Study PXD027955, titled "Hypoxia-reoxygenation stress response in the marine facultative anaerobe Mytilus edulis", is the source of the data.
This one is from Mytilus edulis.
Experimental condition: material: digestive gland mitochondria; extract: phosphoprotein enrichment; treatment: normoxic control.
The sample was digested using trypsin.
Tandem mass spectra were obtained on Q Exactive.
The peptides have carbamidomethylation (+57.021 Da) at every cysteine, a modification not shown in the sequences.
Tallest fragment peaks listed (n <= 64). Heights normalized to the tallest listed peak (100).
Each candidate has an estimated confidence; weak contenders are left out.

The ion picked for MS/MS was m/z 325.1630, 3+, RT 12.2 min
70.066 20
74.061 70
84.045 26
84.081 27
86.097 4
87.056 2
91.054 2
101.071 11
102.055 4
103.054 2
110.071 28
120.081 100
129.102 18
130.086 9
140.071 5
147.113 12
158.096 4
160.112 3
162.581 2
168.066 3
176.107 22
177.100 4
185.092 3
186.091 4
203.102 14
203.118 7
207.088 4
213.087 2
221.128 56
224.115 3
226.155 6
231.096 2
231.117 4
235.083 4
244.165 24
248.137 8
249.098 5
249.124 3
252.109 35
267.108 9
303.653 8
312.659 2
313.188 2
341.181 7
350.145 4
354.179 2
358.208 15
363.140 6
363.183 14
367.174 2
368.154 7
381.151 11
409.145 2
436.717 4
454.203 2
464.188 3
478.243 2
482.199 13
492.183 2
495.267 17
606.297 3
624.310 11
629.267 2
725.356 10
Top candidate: TFTEHNPK (secure)
PTMs: none
Chemical formula: C43H64N12O14
Calculated mass: 972.4665 Da
Precursor mass error: +0.7 ppm
Explained intensity: 86%
Cleavages seen: 7 of 7
Protein match: Amine oxidase (MEDL_63363, A0A8S3VA73)
Location: 568-575
Measured neutral mass: 972.467 Da
Residues the ladder does not order: none
Assignments: immonium P (70.066) | y1^2 (74.061) | immonium E-H2O (84.045) | immonium K-NH3 (84.081) | immonium N (87.056) | immonium E (102.055) | immonium H (110.071) | immonium F (120.081) | y1-H2O (129.102) | y1-NH3 (130.086) | y1 (147.113) | TE-CO internal (203.102) | TE-H2O internal (213.087) | a2 (221.128) | HN-CO internal (224.115) | y2-H2O (226.155) | TE internal (231.096) | y2 (244.165) | y4^2 (248.137) | EH-H2O internal (249.098) | b2 (249.124) | HN internal (252.109) | EH internal (267.108) | y5-H2O^2 (303.653) | y5^2 (312.659) | y3-NH3 (341.181) | TEH-H2O internal (350.145) | y6-H2O^2 (354.179) | y3 (358.208) | EHN-H2O internal (363.140) | y6^2 (363.183) | TEH internal (368.154) | EHN internal (381.151) | y7^2 (436.717) | y4-NH3 (478.243) | TEHN internal (482.199) | y4 (495.267) | y5-H2O (606.297) | y5 (624.310) | y6 (725.356)